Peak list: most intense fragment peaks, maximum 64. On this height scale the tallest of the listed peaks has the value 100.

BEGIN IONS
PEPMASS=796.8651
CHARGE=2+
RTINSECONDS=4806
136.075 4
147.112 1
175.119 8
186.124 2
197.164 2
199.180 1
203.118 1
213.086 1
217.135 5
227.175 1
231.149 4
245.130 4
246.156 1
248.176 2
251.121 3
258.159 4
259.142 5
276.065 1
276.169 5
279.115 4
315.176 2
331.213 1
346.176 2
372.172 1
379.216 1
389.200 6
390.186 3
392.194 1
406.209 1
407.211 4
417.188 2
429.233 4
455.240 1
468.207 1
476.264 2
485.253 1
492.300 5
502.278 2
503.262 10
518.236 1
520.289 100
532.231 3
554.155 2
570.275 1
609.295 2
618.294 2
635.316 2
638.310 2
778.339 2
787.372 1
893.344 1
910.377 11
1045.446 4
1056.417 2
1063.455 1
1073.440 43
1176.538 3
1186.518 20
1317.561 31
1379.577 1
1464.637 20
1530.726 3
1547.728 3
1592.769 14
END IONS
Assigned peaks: y1 = 175.119, y5 = 635.316, y7 = 910.377, y9 = 1186.518, y11 = 1464.637, b2 = 276.169, b3 = 407.211, b4 = 520.289, b8 = 1073.440, b10 = 1317.561, y3-NH3 = 406.209, y5-NH3 = 618.294, y7-NH3 = 893.344, b2-H2O = 258.159, b2-NH3 = 259.142, b3-H2O = 389.200, b3-NH3 = 390.186, b4-H2O = 502.278, b4-NH3 = 503.262, b8-NH3 = 1056.417, a2 = 248.176, a3 = 379.216, a4 = 492.300, a8 = 1045.446, internal DP = 213.086, internal MI-CO = 217.135, internal MI = 245.130, internal FM-CO = 251.121, internal DC(cam) = 276.065, internal FM = 279.115, internal PFT = 346.176, internal YDC(cam)D = 554.155, imm(Y) = 136.075
Match: KFMIYDC(cam)DPFTR
Estimated confidence: 0.99
Cleavages seen: 9 of 11
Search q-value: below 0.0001
From protein: DM10 domain-containing protein (g.18644, A0A1B6FPJ2)
Protein positions: 336-347
Precursor neutral mass: 1591.716 Da
Residues the ladder does not order: D6-C7, P9-F10

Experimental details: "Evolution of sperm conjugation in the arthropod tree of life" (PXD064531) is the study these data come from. The sample: organism: Cuerna striata; material: spermatostyles (pooled from several males); extract: SDS-PAGE gel slice, in-gel tryptic digest; fraction: gel slice 3. The protein sample was treated with trypsin for digestion. Analysis was carried out on Orbitrap Fusion Lumos.